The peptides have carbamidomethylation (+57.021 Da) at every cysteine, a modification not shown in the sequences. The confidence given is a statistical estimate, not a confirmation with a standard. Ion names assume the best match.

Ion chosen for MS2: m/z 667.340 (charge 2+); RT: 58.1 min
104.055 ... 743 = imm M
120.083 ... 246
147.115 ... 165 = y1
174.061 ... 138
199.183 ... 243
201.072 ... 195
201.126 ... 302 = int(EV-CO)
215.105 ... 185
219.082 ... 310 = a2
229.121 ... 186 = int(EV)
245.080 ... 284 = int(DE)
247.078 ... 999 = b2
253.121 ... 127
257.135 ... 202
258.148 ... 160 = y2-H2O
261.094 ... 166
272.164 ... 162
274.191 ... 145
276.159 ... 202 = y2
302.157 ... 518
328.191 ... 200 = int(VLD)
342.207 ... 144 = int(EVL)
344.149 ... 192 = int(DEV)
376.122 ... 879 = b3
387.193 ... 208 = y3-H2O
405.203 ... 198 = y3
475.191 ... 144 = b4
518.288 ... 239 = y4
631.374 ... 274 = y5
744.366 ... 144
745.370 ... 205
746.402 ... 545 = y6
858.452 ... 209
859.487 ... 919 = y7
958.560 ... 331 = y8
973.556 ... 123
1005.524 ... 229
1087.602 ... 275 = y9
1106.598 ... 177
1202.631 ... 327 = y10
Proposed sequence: MDEVLDLLEEK
Probability correct: 0.99
Modifications: none; Bond coverage: 10 of 10; Order not fixed by the main ion series: none

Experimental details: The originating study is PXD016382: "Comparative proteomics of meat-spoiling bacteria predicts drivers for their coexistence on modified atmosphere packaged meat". The proteins were cleaved with trypsin. For these measurements the instrument was Q Exactive HF-X and fragmentation was done by HCD.